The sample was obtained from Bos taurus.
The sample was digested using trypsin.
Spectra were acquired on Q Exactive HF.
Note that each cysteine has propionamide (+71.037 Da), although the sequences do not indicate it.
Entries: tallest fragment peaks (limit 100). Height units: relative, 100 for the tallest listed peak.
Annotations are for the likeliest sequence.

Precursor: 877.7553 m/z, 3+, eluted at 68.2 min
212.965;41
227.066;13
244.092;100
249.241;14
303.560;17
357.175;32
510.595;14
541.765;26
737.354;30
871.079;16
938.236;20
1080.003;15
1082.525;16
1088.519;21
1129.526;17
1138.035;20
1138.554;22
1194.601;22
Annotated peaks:
| m/z | ion |
|---|---|
| 737.35 | y6 |
| 1082.53 | y9 +PTF |
| 541.77 | y9²⁺ |
| 1088.52 | y18²⁺ |
| 1138.04 | y19²⁺ +V |
| 1194.60 | y20²⁺ +L |
| 244.09 | b2 +DQ |
| 357.18 | b3 +L |
| 1080.00 | y18-NH3²⁺ |
| 1129.53 | y19-NH3²⁺ |
| 227.07 | b2-NH3 |
Peptide: DQLVTQLHWQENGPTFSNTPYR
Confidence in the match: tentative, 60%